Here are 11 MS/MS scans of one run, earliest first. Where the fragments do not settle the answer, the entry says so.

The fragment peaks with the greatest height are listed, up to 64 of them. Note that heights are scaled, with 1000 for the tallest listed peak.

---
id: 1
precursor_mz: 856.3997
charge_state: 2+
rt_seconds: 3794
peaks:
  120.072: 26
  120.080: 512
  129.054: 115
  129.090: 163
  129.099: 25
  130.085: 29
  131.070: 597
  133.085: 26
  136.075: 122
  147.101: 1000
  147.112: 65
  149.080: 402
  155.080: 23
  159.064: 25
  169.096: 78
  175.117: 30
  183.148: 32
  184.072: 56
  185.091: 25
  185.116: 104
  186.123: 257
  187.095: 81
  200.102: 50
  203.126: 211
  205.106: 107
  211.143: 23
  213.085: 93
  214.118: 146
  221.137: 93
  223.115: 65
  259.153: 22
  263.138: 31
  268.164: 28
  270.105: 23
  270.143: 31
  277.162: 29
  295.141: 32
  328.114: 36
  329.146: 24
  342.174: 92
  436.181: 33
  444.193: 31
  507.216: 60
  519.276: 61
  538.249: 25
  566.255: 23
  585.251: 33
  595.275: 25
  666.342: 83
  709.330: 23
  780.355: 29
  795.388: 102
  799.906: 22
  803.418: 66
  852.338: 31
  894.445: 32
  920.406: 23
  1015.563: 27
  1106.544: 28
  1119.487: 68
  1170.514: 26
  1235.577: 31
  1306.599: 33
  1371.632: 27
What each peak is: 147.112 is y1+, 519.276 is y5+, 666.342 is y6+, 795.388 is y7+, 894.445 is y8+, 1170.514 is y10+, 214.118 is b2+, 342.174 is b3+, 130.085 is y1-NH3+, 1235.577 is y11-CH4SO+, 1306.599 is y12-CH4SO+, 186.123 is a2+, 329.146 is QAE internal, 120.080 is imm. F
Candidates:
  NVQAEEM(ox)VEFS(fo)SGLK (35%)
  NVQAEEM(ox)VEFSS(fo)GLK (35%)
The peaks do not settle the modification site.

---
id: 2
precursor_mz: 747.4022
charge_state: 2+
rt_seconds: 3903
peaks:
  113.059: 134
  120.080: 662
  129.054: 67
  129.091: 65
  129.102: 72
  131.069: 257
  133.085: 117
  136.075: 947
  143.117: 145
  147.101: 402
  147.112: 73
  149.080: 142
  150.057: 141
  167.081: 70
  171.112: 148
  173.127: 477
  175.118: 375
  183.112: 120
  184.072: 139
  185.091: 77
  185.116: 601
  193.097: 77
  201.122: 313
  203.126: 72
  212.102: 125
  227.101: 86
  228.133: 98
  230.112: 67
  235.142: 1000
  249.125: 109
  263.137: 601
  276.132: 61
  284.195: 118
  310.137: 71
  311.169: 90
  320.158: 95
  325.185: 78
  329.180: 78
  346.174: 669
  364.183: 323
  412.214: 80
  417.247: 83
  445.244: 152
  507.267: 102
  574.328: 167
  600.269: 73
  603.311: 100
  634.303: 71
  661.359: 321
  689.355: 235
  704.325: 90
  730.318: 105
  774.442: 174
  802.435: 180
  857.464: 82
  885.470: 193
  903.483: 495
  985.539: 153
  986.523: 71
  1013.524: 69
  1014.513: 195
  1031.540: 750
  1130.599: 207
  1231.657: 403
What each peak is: 175.118 is y1+, 574.328 is y6+, 689.355 is y7+, 802.435 is y8+, 903.483 is y9+, 1031.540 is y10+, 1130.599 is y11+, 1231.657 is y12+, 263.137 is b2+, 364.183 is b3+, 885.470 is y9-H2O+, 1013.524 is y10-H2O+, 1014.513 is y10-NH3+, 507.267 is y10-H2O++, 346.174 is b3-H2O+, 445.244 is b4-H2O+, 235.142 is a2+, 173.127 is VT-CO internal, 183.112 is VT-H2O internal, 201.122 is VT internal, 212.102 is QT-H2O internal, 228.133 is VQ internal, 230.112 is QT internal, 311.169 is TVQ-H2O internal, 329.180 is TVQ internal, 136.075 is imm. Y
Candidates:
  YVTVQTIS(fo)GTGALR (50%)
  YVTVQT(fo)ISGTGALR (35%)
The peaks do not settle the modification site.

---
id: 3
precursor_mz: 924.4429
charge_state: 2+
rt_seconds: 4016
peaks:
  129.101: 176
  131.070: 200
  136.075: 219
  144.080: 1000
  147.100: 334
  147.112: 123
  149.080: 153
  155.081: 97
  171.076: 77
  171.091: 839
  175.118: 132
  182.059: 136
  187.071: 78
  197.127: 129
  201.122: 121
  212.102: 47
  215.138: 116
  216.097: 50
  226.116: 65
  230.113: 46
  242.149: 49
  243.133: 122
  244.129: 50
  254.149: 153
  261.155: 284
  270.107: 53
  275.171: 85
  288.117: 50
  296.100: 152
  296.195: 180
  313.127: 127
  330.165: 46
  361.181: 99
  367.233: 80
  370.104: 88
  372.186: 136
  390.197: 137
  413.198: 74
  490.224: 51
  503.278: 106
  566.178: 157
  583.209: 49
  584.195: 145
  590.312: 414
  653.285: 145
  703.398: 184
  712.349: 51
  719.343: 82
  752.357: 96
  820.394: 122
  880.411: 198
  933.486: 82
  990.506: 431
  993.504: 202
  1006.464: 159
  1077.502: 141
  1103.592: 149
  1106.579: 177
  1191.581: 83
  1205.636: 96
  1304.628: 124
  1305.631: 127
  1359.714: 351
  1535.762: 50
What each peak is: 147.112 is y1+, 275.171 is y3+, 390.197 is y4+, 503.278 is y5+, 590.312 is y6+, 215.138 is b2+, 752.357 is b6+, 129.101 is y1-H2O+, 372.186 is y4-H2O+, 490.224 is y9-H2O++, 197.127 is b2-H2O+, 1077.502 is b9-H2O+, 136.075 is imm. Y
Candidates:
  TIYDKMVDEYSLN(deam)AGK (85%)
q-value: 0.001

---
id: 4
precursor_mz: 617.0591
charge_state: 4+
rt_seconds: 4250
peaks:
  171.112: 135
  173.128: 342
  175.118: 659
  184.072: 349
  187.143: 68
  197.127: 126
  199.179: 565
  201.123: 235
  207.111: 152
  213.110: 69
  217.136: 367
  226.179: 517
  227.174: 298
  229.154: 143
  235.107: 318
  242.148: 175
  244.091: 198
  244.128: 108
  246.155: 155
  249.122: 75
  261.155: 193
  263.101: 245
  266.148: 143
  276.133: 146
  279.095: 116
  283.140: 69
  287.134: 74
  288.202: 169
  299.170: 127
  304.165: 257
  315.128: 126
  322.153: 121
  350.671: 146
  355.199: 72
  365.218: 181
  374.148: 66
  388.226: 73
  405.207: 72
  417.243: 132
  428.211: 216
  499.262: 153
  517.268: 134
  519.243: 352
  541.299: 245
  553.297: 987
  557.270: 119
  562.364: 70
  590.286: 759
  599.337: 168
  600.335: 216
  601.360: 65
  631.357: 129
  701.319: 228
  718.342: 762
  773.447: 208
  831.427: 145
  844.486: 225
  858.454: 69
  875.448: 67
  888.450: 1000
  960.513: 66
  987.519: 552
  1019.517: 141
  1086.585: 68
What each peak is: 175.118 is y1+, 405.207 is y3+, 590.286 is y5+, 718.342 is y6+, 831.427 is y7+, 888.450 is y8+, 987.519 is y9+, 1086.585 is y10+, 227.174 is b2+, 541.299 is b6+, 287.134 is y2-NH3+, 701.319 is y6-NH3+, 350.671 is y6-H2O++, 199.179 is a2+, 171.112 is LG internal, 207.111 is SF-CO internal, 235.107 is SF internal, 242.148 is IQ internal, 244.091 is EN internal, 249.122 is FT internal, 299.170 is GIQ internal, 315.128 is GDAA internal, 374.148 is NC(cam)V internal
Candidates:
  LLGDAAVSFTENC(cam)VVGIQANTER as its M+1 isotope (95%)
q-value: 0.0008

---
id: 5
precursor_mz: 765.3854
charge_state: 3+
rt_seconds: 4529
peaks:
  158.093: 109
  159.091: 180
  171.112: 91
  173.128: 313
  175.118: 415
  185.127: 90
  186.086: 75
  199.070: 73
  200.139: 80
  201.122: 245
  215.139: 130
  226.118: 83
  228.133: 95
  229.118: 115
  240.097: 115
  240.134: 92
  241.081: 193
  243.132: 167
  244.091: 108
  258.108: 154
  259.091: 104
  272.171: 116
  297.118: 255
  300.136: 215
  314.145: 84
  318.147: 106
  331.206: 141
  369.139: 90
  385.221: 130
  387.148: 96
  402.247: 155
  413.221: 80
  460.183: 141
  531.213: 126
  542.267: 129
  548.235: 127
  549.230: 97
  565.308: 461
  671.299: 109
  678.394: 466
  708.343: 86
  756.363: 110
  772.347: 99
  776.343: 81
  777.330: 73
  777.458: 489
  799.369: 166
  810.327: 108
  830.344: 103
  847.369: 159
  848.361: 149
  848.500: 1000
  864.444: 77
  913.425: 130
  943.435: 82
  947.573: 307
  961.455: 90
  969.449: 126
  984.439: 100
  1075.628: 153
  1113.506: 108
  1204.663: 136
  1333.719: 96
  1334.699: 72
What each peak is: 175.118 is y1+, 331.206 is y3+, 402.247 is y4+, 565.308 is y5+, 678.394 is y6+, 777.458 is y7+, 848.500 is y8+, 947.573 is y9+, 1075.628 is y10+, 1204.663 is y11+, 1333.719 is y12+, 549.230 is b5+, 777.330 is b7+, 848.361 is b8+, 961.455 is b9+, 158.093 is y1-NH3+, 385.221 is y4-NH3+, 864.444 is y16-H2O++, 297.118 is b3-H2O+, 460.183 is b4-H2O+, 531.213 is b5-H2O+, 830.344 is b8-H2O+, 943.435 is b9-H2O+, 171.112 is VA internal, 185.127 is AI internal, 186.086 is GQ internal, 200.139 is QV-CO internal, 215.139 is IE-CO internal, 228.133 is QV internal, 240.097 is EQ-H2O internal, 241.081 is EE-H2O internal, 243.132 is IE internal, 258.108 is EQ internal, 259.091 is EE internal, 300.136 is APM internal, 413.221 is PMAI internal, 542.267 is PMAIE internal
Candidates:
  Q(deam)GQYAPMAIEEQVAVIYAGVR (70%)
  QGQ(deam)YAPMAIEEQVAVIYAGVR (20%)
The peaks do not settle the modification site.

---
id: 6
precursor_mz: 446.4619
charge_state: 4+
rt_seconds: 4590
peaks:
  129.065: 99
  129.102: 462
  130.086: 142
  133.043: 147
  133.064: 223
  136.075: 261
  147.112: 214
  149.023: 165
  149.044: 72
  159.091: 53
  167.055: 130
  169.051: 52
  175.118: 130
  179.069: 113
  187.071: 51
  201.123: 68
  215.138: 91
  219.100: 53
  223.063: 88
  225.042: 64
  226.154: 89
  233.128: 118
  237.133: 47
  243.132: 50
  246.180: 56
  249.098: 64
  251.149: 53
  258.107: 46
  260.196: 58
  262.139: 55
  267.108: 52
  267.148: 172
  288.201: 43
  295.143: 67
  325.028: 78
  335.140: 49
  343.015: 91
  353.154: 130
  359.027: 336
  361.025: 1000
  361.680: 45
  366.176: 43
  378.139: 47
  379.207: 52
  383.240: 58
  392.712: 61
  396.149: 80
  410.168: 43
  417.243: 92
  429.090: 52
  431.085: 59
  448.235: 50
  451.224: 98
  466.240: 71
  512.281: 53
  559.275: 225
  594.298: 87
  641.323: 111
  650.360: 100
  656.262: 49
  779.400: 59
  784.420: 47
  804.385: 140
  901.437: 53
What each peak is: 147.112 is y1+, 246.180 is y2+, 383.240 is y3+, 512.281 is y4+, 641.323 is y5+, 804.385 is y6+, 901.437 is y7+, 451.224 is y7++, 353.154 is b3+, 466.240 is b4+, 594.298 is b5+, 361.680 is b6++, 129.102 is y1-H2O+, 130.086 is y1-NH3+, 366.176 is EHV internal, 378.139 is EEH-H2O internal, 379.207 is QHL internal, 396.149 is EEH internal, 656.262 is PYEEH internal, 133.043 is imm. C(cam), 136.075 is imm. Y
Candidates:
  SQHLQQC(cam)PYEEHVK (99%)
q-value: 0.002

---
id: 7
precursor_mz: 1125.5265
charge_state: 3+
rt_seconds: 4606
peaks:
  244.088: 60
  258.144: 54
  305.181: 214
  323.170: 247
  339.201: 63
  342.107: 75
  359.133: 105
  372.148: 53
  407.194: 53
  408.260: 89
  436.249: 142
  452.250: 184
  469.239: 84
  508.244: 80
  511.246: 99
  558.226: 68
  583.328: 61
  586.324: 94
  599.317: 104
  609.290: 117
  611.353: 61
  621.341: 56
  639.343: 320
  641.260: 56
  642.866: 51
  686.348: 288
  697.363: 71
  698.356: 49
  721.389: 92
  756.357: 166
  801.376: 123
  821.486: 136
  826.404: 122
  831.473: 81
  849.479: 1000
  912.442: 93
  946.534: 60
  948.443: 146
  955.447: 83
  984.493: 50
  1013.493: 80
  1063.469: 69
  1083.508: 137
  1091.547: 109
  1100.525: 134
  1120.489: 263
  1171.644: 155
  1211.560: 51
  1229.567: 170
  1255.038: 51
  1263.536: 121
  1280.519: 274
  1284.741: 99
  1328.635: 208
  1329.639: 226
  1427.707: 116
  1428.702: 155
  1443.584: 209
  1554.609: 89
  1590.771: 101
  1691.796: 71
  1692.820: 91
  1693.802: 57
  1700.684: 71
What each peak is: 305.181 is y3+, 452.250 is y4+, 599.317 is y5+, 686.348 is y6+, 801.376 is y7+, 948.443 is y8+, 1063.469 is y9+, 1120.489 is y10+, 1280.519 is y11+, 1443.584 is y12+, 1700.684 is y14+, 1263.536 is y21++, 469.239 is b4+, 639.343 is b6+, 849.479 is b8+, 946.534 is b9+, 1171.644 is b11+, 586.324 is b11++, 642.866 is b12++, 1554.609 is y13-NH3+, 1255.038 is y21-NH3++, 831.473 is b8-H2O+, 611.353 is a6+, 821.486 is a8+, 323.170 is PPQ internal, 339.201 is PQI internal, 511.246 is PQN(deam)GI internal, 697.363 is PPQIFN internal
Candidates:
  KPQN(deam)GIPLPPQIFNEEQYC(cam)GDFDSFFSAK (90%)
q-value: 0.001

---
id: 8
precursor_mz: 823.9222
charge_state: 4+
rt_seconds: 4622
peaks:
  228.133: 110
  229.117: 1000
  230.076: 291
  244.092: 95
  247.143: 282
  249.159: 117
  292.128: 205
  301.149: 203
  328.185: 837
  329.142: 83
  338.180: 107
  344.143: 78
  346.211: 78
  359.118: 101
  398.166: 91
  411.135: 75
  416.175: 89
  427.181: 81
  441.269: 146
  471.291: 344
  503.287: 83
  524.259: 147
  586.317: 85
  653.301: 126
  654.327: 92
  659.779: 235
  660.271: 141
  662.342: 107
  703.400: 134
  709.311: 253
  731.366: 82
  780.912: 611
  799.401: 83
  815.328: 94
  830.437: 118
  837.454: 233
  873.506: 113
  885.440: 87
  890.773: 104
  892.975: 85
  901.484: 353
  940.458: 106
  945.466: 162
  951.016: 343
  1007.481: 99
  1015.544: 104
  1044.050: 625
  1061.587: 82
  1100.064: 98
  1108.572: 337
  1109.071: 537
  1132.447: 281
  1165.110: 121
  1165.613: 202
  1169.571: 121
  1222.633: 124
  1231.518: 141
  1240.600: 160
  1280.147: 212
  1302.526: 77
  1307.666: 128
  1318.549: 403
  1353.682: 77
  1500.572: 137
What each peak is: 662.342 is y6+, 799.401 is y7+, 1307.666 is y12+, 780.912 is y14++, 837.454 is y15++, 901.484 is y16++, 951.016 is y17++, 1015.544 is y18++, 1044.050 is y19++, 1108.572 is y20++, 1165.110 is y21++, 1222.633 is y22++, 1280.147 is y23++, 229.117 is b2+, 328.185 is b3+, 441.269 is b4+, 892.975 is y16-NH3++, 1100.064 is y20-NH3++, 586.317 is b5-H2O+, 228.133 is VQ internal, 244.092 is QD internal, 292.128 is YQ internal, 344.143 is DDL internal, 359.118 is QDD internal, 1109.071 is y20++ 13C, 1165.613 is y21++ 13C
Candidates:
  DLVIYQDDLEGEVQIPRPPTNVHASEISR as its M+2 isotope (50%)
  DIVIYQDDLEGEVQIPRPPTNVHASEISR as its M+2 isotope (50%)
These differ only by I and L, which have the same mass.

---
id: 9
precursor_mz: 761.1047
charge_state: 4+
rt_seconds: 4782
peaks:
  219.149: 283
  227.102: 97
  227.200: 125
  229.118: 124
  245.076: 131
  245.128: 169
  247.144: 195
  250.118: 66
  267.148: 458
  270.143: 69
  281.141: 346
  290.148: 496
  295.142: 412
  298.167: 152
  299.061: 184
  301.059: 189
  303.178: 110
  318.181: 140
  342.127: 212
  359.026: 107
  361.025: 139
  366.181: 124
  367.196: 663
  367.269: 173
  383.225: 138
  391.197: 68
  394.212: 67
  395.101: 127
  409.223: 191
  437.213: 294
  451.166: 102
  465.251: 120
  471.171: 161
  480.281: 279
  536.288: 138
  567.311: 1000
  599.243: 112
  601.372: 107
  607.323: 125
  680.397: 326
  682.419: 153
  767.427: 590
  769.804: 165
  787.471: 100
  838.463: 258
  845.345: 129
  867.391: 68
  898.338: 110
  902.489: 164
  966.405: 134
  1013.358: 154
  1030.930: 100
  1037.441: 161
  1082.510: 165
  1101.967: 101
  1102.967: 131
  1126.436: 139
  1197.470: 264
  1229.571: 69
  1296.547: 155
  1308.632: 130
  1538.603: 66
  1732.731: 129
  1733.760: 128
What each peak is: 367.196 is y3+, 480.281 is y4+, 567.311 is y5+, 680.397 is y6+, 767.427 is y7+, 838.463 is y8+, 1308.632 is y12+, 290.148 is b3+, 437.213 is b4+, 536.288 is b5+, 607.323 is b6+, 1037.441 is b18++, 1101.967 is b19++, 409.223 is a4+, 318.181 is FVA internal, 342.127 is DPE internal, 366.181 is AFF internal, 394.212 is FFV internal, 465.251 is AFFV internal, 471.171 is PEDE internal
Candidates:
  AAFFVALDEESHHYDPEDEASLSLYGK as its M+1 isotope (90%)
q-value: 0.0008

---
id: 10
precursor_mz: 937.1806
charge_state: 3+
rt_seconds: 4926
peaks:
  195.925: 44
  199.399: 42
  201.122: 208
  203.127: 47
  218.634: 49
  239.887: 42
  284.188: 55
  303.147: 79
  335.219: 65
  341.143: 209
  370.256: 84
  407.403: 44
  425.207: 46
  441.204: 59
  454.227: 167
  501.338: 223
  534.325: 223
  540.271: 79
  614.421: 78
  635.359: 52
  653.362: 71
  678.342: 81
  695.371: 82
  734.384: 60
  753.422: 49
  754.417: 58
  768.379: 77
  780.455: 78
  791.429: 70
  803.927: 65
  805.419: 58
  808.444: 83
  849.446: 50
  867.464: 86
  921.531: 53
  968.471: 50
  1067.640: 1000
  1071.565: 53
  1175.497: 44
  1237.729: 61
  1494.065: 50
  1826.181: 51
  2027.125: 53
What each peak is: 501.338 is y5+, 614.421 is y6+, 1067.640 is y10+, 534.325 is y10++, 768.379 is b8+, 201.122 is a2+, 341.143 is PEN internal, 441.204 is PNGAT internal, 454.227 is IPEN internal, 540.271 is PNGATV internal
Candidates:
  DIPNGATVLVGGFGLC(cam)GIPENLIGALLK as its M+1 isotope (45%)
  DIPN(deam)GATVLVGGFGLC(cam)GIPENLIGALLK (10%)
A deamidated peptide is hard to tell from a heavier isotope of the unmodified one.

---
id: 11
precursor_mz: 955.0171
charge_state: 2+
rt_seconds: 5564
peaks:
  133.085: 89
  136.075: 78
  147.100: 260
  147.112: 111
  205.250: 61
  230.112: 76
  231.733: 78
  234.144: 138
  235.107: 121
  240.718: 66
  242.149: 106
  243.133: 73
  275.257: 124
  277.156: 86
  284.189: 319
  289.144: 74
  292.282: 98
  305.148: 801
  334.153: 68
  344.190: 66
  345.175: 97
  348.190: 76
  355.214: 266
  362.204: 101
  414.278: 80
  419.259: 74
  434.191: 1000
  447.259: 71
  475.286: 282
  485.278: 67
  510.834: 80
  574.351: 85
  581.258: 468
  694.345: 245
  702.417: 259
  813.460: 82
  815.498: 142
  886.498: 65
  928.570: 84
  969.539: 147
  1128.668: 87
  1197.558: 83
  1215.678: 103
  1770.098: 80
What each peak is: 147.112 is y1+, 234.144 is y2+, 362.204 is y3+, 475.286 is y4+, 574.351 is y5+, 702.417 is y6+, 815.498 is y7+, 928.570 is y8+, 1128.668 is y10+, 1215.678 is y11+, 305.148 is b2+, 434.191 is b3+, 581.258 is b4+, 694.345 is b5+, 344.190 is y3-H2O+, 345.175 is y3-NH3+, 277.156 is a2+, 242.149 is IQ internal, 243.133 is LE internal, 348.190 is FIS internal, 136.075 is imm. Y
Candidates:
  (fo)-YLEFISEAIIQVLQSK (90%)
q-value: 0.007

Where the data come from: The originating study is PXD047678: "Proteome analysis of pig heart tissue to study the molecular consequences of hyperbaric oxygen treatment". The sample was taken from Sus scrofa domesticus. The sample: material: heart tissue (left ventricle); treatment: control (normobaric ventilation); extract: Triton X-100 insoluble pellet (myofilaments). Digest: trypsin. Spectra from Q Exactive, fragmentation method HCD.